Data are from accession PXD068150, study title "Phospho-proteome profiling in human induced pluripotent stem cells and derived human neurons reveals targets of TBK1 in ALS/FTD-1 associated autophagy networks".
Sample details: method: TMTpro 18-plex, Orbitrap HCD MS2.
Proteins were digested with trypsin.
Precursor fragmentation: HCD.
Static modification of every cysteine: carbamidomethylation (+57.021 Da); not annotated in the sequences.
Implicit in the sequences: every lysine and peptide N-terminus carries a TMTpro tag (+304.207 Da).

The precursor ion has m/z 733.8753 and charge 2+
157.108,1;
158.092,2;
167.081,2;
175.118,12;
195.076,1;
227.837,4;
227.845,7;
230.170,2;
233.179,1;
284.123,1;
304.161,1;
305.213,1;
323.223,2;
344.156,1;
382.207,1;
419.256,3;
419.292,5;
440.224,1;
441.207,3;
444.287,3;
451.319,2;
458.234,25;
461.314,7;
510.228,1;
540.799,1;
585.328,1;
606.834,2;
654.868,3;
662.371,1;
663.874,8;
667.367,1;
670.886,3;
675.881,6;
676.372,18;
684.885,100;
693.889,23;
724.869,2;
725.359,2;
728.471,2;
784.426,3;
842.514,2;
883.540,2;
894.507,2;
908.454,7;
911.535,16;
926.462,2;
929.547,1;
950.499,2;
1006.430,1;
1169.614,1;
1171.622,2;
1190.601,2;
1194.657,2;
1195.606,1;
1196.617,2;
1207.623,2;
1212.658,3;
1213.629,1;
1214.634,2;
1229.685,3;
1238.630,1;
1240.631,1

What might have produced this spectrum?
RPLGNS[Phospho]PGER
P(correct): 0.99

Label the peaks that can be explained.
157.11 [y(1)-H2O], 158.09 [y(1)-NH3], 175.12 [y(1)], 284.12 [internal PGE], 304.16 [y(2)], 305.21 [cleaved tag], 344.16 [y(3)-NH3], 382.21 [internal PLGN], 440.22 [y(4)-H2O], 441.21 [y(4)-NH3], 458.23 [y(4)], 461.31 [b(1)], 684.89 [p-H3PO4 2+], 724.87 [p-H2O 2+], 725.36 [p-NH3 2+], 728.47 [b(4)], 842.51 [b(5)], 908.45 [y(9)-H3PO4], 911.54 [b(6)-H3PO4], 1006.43 [y(9)], 1194.66 [b(9)-H3PO4]

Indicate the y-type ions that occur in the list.
y1, y2, y4 and y9.

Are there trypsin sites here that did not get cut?
Missed cleavages: none.

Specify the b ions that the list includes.
b1, b4 and b5.